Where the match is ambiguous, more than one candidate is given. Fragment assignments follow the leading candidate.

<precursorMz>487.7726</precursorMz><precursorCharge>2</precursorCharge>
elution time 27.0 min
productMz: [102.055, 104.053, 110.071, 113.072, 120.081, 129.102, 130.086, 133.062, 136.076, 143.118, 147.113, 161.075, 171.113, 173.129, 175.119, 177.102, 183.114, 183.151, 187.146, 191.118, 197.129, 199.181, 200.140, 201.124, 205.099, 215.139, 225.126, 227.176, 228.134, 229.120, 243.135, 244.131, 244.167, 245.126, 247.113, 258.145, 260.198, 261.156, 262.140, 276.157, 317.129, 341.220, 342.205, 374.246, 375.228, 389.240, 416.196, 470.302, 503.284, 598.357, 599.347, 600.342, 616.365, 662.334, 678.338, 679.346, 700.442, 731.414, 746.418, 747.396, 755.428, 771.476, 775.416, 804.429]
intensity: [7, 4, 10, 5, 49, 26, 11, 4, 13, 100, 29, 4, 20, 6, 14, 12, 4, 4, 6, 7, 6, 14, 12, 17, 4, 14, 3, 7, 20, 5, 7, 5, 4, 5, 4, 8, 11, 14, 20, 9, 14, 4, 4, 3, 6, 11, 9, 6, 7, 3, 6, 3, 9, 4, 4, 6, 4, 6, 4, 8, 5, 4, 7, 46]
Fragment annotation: {"147.113": "y1", "276.157": "y2", "389.240": "y3", "616.365": "y5", "804.429": "y7", "171.113": "b2", "228.134": "b3", "129.102": "y1-H2O", "130.086": "y1-NH3", "258.145": "y2-H2O", "470.302": "y4-H2O", "598.357": "y5-H2O", "143.118": "a2", "200.140": "a3", "215.139": "LE-CO internal", "225.126": "LE-H2O internal", "243.135": "LE internal", "317.129": "GMQ internal", "341.220": "QVL internal", "342.205": "VLE internal", "416.196": "GMQV internal", "102.055": "imm(E)", "104.053": "imm(M)"}
Possible sequences:
  GLGMQVLEK (prob. 0.99)
Monoisotopic mass: 973.5267 Da; Precursor error: +4.1 ppm; Share of listed intensity explained: 53%; Bonds covered: 6 of 8; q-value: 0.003; Observed mass: 973.531 Da; Residues the ladder does not order: G1-L2, Q5-V6

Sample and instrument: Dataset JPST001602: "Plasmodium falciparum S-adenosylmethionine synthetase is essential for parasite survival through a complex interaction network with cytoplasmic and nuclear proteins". Conditions of this sample: organism: Plasmodium falciparum; strain: NF54; extract: streptavidin pull-down of biotinylated proteins; method: nanoLC-MS/MS Orbitrap Exploris 480 DDA positive mode. Peptides were produced with trypsin as the protease. The fragmentation method was HCD.